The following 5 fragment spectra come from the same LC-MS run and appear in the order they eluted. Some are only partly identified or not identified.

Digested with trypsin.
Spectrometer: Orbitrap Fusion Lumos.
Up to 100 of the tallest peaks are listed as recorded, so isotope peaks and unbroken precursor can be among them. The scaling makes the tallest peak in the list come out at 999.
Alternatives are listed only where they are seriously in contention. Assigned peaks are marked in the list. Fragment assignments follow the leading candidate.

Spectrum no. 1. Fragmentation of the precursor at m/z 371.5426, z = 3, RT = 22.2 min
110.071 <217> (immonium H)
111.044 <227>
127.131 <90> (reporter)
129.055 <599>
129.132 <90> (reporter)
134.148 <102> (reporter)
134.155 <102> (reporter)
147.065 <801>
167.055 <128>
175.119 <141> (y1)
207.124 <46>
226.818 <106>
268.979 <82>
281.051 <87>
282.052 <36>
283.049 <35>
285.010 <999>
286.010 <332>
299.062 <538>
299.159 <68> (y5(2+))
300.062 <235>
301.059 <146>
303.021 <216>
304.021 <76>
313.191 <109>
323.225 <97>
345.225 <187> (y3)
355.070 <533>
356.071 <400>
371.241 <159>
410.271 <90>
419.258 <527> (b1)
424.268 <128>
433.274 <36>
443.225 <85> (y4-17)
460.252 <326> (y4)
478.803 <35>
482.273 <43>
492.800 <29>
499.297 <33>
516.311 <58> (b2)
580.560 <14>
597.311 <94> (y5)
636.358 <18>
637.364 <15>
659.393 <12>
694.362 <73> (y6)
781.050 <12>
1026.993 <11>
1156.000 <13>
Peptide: [+304.2071]-NPHN[+0.9840]AVR
Reliability: 0.99
Modified residues: a TMTpro tag on the N-terminus and deamidation on N4; Calculated mass: 1111.6059 Da

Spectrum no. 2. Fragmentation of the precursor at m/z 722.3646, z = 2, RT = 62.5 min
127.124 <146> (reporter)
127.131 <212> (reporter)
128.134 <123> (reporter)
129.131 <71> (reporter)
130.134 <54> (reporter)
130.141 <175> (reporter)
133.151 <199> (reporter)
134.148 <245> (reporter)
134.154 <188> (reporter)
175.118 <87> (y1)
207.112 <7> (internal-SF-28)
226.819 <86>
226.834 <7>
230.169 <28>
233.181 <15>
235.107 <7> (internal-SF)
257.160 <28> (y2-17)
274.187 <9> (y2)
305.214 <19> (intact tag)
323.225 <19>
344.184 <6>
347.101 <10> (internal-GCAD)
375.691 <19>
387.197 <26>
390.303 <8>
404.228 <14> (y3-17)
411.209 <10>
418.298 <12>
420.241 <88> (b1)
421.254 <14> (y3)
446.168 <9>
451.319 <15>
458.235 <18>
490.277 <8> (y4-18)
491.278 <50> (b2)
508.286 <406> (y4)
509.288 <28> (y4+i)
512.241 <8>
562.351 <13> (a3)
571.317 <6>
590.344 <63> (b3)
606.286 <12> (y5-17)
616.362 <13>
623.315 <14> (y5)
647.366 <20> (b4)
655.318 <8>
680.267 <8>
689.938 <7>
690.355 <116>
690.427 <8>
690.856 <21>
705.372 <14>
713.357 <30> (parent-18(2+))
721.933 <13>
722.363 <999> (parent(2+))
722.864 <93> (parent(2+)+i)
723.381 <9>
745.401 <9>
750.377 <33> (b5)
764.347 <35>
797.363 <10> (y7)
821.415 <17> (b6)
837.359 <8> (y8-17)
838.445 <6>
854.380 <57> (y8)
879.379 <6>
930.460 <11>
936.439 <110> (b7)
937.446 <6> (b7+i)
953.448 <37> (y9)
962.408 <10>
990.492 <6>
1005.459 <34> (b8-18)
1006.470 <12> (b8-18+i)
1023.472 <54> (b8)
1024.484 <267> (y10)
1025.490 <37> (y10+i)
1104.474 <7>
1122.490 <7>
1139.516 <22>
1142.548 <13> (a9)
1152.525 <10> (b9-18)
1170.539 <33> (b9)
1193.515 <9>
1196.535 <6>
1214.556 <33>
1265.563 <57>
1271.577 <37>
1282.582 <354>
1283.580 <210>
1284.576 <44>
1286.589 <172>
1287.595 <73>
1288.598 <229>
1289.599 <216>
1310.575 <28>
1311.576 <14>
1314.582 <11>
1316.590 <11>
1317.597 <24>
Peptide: [+304.2071]-DAVGCADSFVR
Reliability: 0.99
Modified residues: a TMTpro tag on the N-terminus; Calculated mass: 1442.7149 Da

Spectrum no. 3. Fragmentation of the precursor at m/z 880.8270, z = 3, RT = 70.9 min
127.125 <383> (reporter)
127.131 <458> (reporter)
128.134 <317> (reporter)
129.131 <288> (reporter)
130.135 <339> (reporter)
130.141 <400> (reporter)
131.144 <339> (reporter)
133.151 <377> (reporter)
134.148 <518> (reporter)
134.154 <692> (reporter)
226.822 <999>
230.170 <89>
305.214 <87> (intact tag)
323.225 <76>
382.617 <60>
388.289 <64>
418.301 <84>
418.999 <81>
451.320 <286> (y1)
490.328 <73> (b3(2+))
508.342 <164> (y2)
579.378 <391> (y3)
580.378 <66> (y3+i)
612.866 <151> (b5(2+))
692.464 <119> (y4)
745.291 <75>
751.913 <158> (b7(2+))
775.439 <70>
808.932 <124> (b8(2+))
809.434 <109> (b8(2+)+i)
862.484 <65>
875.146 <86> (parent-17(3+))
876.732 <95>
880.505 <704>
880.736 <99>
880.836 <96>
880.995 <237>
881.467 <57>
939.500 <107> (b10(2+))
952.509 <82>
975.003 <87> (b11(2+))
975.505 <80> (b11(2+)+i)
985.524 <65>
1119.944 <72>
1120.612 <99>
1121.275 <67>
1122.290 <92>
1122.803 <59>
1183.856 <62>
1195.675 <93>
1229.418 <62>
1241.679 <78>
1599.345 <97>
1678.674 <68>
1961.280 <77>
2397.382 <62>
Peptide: [+304.2071]-K[+304.2071]ELMNYN[+0.9840]NFNAIAGK[+304.2071]
Reliability: 0.90
Modified residues: a TMTpro tag on the N-terminus, a TMTpro tag on K1, deamidation on N7 and a TMTpro tag on K15; Calculated mass: 2639.4563 Da

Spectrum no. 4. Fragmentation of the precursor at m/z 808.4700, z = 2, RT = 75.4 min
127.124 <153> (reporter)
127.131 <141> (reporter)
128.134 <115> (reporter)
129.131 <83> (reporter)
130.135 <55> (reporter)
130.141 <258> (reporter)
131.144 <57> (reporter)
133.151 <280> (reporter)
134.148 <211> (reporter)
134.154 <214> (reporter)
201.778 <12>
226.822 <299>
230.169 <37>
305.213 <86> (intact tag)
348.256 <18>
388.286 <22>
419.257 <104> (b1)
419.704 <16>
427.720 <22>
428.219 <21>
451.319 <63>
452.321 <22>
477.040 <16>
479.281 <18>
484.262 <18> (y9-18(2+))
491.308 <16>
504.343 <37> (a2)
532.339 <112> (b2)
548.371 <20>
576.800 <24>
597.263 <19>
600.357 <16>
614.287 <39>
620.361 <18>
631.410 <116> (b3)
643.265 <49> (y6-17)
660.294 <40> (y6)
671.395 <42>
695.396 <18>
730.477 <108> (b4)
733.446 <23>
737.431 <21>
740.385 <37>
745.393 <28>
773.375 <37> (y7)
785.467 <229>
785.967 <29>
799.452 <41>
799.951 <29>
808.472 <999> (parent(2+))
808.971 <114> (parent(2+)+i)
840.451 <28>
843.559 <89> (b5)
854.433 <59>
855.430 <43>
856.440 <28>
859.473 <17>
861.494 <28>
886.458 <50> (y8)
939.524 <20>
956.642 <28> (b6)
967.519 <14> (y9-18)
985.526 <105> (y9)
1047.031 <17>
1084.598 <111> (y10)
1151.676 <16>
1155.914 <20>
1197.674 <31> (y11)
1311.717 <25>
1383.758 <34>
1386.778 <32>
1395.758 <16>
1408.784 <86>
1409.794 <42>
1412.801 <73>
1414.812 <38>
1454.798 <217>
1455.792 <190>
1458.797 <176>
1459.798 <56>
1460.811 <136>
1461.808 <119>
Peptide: [+304.2071]-NIVVILPS[+27.9949]SGER
Reliability: 0.45
Runners-up: [+304.2071]-NIVVILPSS[+27.9949]GER - 0.40
The peaks do not settle the modification site.

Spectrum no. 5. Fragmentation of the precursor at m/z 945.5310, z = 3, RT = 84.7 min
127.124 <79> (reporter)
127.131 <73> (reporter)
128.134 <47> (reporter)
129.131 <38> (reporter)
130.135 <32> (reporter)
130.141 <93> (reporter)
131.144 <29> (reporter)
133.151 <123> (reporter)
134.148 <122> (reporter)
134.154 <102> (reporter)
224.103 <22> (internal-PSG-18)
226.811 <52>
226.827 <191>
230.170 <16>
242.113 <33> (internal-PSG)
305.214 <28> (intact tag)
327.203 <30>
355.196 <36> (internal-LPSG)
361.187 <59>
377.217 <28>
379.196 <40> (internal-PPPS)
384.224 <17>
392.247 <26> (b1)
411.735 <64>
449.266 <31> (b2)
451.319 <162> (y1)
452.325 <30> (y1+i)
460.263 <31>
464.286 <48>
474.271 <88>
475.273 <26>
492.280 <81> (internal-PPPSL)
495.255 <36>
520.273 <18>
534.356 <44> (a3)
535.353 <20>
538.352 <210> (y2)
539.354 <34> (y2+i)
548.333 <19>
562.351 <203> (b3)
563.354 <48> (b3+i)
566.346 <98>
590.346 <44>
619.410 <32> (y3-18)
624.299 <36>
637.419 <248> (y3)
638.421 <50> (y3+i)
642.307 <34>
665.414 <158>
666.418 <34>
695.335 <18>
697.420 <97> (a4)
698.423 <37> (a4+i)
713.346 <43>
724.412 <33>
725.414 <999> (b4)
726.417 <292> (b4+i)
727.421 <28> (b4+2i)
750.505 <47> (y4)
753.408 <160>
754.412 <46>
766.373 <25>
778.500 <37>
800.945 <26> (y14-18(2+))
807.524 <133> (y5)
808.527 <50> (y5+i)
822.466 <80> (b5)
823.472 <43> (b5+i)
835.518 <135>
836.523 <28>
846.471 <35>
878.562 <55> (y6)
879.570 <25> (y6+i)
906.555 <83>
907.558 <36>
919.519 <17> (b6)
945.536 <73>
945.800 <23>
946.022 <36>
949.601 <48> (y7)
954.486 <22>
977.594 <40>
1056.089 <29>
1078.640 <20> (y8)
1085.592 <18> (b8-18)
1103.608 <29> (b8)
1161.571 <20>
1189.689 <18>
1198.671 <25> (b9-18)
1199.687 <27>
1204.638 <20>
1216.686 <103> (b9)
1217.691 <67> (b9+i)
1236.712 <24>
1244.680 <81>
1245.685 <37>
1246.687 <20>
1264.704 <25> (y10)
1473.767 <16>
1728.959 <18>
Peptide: [+304.2071]-SGLYPPPSLPSGLGT[+27.9949]EAAGIVSK[+304.2071]
Reliability: 0.70
Runners-up: [+304.2071]-SGLYPPPSLPS[+27.9949]GLGTEAAGIVSK[+304.2071] - 0.15
The peaks do not settle the modification site.